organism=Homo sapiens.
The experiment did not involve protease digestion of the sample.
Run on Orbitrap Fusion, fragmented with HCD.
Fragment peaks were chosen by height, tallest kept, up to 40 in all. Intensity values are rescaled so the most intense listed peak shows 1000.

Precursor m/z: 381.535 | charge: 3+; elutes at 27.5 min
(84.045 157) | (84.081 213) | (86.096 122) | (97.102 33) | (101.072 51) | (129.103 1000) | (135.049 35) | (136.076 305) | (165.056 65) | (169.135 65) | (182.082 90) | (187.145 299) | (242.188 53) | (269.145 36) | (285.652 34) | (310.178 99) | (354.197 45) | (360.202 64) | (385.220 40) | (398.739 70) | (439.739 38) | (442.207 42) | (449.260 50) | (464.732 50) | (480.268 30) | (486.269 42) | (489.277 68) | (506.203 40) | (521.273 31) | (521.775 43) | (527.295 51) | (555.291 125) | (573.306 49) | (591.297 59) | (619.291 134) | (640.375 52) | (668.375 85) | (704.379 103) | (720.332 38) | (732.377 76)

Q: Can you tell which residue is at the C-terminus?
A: Tyrosine, Y.

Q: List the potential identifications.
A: TLRDSM(ox)LKY, 99%

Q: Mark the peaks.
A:
- imm. Y, 136.076
- a2, 187.145
- imm. K-NH3, 84.081
- b5-H2O, 555.291
- imm. L/I, 86.096
- y2, 310.178
- y1, 182.082
- y8-CH4SO²⁺, 489.277
- prec-CH4SO³⁺, 360.202
- y7²⁺, 464.732
- b5, 573.306
- b4, 486.269
- int. RDSM(ox), 506.203
- int. LRD, 385.220
- b6, 720.332
- y4²⁺, 285.652
- y8²⁺, 521.273

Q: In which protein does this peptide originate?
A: HCLS1-associated protein X-1 (HAX1, O00165), residues 124 to 132.

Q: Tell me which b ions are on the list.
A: b4, b5 and b6.

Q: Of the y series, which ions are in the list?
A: y1, y2, y4, y7 and y8.

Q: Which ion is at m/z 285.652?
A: The peak at m/z 285.652 belongs to y4²⁺, i.e. the last 4 residues (MLKY), charge 2+.